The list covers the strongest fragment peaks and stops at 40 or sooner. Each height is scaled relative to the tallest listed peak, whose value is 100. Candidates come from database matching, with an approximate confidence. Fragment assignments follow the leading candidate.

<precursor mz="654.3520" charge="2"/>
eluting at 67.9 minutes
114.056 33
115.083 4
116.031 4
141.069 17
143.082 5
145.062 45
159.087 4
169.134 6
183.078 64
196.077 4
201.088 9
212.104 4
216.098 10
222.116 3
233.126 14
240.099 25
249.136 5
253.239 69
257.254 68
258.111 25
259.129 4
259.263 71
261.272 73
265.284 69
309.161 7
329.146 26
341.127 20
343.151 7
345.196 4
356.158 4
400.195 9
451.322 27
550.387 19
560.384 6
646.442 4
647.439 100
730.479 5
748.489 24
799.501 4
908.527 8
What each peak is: [(451.32, "y1"), (550.39, "y2"), (647.44, "y3"), (748.49, "y4"), (908.53, "y5"), (114.06, "b1"), (201.09, "b2"), (258.11, "b3"), (329.15, "b4"), (730.48, "y4-H2O"), (183.08, "b2-H2O"), (240.10, "b3-H2O"), (143.08, "internal AA"), (145.06, "internal SG"), (216.10, "internal SGA")]
Best candidate: [+42.0106]-ASGAAC[+57.0215]TPVK[+304.2071]
Conf.: 99%
Modified residues: acetylation on the N-terminus, carbamidomethylation on C6 and a TMTpro tag on K10
Error: +1.4 ppm
Bond coverage: 9 of 9
Protein's organism: Cricetulus griseus
Measured neutral mass: 1306.689 Da

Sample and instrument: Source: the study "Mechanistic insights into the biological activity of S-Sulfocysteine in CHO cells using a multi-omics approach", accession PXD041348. Species: Cricetulus griseus. Sample details: run type: fraction series; strain: CHO-K1 GS; material: cells; extract: tryptic peptides, high pH reversed-phase fraction; fraction: fraction 1. For digestion, trypsin was used. The mass spectrometer used for acquisition was timsTOF Pro.